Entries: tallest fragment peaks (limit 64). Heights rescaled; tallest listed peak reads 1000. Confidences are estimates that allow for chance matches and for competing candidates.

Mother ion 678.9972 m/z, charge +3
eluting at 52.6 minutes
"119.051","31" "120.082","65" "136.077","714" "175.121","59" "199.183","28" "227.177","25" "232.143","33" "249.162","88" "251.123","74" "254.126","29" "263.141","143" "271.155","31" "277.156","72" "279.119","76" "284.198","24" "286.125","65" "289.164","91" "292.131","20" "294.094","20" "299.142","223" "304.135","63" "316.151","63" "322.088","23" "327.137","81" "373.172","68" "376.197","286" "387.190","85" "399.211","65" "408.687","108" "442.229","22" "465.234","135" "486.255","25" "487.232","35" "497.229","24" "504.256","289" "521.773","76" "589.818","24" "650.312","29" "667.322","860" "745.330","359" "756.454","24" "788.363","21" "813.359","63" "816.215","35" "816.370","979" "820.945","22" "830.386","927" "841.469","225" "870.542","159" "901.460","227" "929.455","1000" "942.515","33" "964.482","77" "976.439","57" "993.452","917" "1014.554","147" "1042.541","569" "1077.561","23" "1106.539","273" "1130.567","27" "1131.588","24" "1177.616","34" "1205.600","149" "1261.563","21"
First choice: (ac)-NRPSFDGILYYYQSGGR - firm
Modifications: acetylation on the N-terminus; Chemical formula: C92H131N25O28; Calculated mass: 2033.9595 Da; Precursor mass error: +5.0 ppm; Matched intensity: 80%; Protein: Potassium voltage-gated channel subfamily A member 5 (KCNA5, P22460); Location: 168-184; Residues the ladder does not order: N1-G7
Identified fragments: {"120.08": "imm. F", "136.08": "imm. Y", "175.12": "y1", "199.18": "IL-CO internal", "227.18": "IL internal", "232.14": "y2", "249.16": "LY-CO internal", "271.16": "y3-H2O", "277.16": "LY internal", "284.20": "GIL internal", "289.16": "y3", "292.13": "YQ internal", "299.14": "YY-CO internal", "327.14": "YY internal", "376.20": "y4", "408.69": "b7 2+", "465.23": "b8 2+", "487.23": "y5-NH3", "497.23": "y8 2+", "504.26": "y5", "521.77": "b9 2+", "667.32": "y6", "813.36": "y7-NH3", "816.37": "b7", "830.39": "y7", "901.46": "a8", "929.46": "b8", "993.45": "y8", "1042.54": "b9", "1106.54": "y9", "1177.62": "a10", "1205.60": "b10"}

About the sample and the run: The sample comes from Homo sapiens. Protein cleavage by trypsin. How were the ions fragmented? By HCD.